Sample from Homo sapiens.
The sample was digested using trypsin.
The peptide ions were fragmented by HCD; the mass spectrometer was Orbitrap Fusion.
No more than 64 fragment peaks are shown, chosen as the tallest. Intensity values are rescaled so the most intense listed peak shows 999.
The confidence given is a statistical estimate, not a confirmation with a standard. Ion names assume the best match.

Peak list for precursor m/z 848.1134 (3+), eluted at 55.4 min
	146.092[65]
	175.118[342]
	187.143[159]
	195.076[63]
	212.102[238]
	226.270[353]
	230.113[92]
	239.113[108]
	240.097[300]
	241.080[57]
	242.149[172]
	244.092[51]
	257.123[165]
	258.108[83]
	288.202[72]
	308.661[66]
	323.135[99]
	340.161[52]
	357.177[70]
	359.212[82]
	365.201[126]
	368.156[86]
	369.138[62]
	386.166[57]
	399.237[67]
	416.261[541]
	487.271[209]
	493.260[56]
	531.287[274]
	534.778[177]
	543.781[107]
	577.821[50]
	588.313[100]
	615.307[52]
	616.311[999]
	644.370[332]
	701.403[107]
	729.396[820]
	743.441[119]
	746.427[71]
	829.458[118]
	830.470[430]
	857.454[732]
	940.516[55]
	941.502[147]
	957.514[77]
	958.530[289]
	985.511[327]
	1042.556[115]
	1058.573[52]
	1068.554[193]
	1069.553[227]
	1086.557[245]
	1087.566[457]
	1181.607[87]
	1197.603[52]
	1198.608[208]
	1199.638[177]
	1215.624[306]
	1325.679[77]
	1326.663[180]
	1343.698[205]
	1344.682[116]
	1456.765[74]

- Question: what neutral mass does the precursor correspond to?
  By the relation M = (m/z − 1.00728) × 3, M is 2541.318 Da.

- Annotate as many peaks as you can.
  - y1, 175.118
- internal QT-18, 212.102
- internal QT, 230.113
- internal QE-18, 240.097
- internal LQ, 242.149
- internal DQ, 244.092
- internal QQ, 257.123
- internal QE, 258.108
- y2, 288.202
- internal LDQ, 357.177
- b1, 359.212
- internal QQE-18, 368.156
- internal QQE, 386.166
- y3-17, 399.237
- y3, 416.261
- b2, 487.271
- y4, 531.287
- a3, 588.313
- b3, 616.311
- y5, 644.370
- a4, 701.403
- b4, 729.396
- y6, 743.441
- a5, 829.458
- y7, 830.470
- b5, 857.454
- y8-18, 940.516
- y8-17, 941.502
- a6, 957.514
- y8, 958.530
- b6, 985.511
- b7-18, 1068.554
- b7-18+i, 1069.553
- b7, 1086.557
- y9, 1087.566
- y10-17, 1198.608
- b8, 1199.638
- y10, 1215.624
- y11-18, 1325.679
- y11-17, 1326.663
- y11, 1343.698
- y12, 1456.765

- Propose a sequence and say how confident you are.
  * [+229.1629]-EQELQQTLQQEQSVLDQLR [99%]

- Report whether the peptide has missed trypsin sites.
  Zero missed sites.

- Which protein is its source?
  Plectin (PLEC, Q15149), residues 2199 to 2217.

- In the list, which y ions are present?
  y1, y2, y3, y4, y5, y6, y7, y8, y9, y10, y11 and y12.

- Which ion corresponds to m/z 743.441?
  Peak at m/z 743.441, assigned y6: the last 6 residues (VLDQLR), charge 1+.